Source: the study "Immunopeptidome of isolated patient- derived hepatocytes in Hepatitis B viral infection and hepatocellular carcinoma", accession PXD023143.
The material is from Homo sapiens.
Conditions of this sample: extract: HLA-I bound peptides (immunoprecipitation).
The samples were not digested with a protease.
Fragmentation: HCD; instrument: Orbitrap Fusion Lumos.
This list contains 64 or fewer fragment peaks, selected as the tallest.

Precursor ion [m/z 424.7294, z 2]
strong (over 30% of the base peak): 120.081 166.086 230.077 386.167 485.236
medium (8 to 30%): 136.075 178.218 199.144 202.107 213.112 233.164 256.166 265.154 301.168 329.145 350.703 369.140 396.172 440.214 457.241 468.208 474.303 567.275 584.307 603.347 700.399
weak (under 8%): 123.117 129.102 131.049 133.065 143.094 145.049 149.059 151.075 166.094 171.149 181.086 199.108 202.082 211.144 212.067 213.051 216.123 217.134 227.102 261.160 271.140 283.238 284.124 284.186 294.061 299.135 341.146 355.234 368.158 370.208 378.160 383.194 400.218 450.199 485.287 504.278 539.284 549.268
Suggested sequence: DNVGVVVF
Est. probability: 99%
Mods: none
Molecular formula: C39H61N9O12
Theoretical neutral mass: 847.4440 Da
Backbone bonds with an ion: 6 of 7
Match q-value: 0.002
Protein's organism: Homo sapiens
Peak annotations:
ion	m/z
F immonium	120.08
y1+	166.09
int. VV-CO	171.15
int. VV	199.14
a2+	202.08
b2-H2O+	212.07
b2-NH3+	213.05
b2+	230.08
int. VGV	256.17
y2+	265.15
int. NVG	271.14
b3+	329.15
int. VGVV	355.23
b4-H2O+	368.16
b4-NH3+	369.14
int. NVGV	370.21
b4+	386.17
a5+	457.24
b5-NH3+	468.21
b5+	485.24
b6-NH3+	567.28
b6+	584.31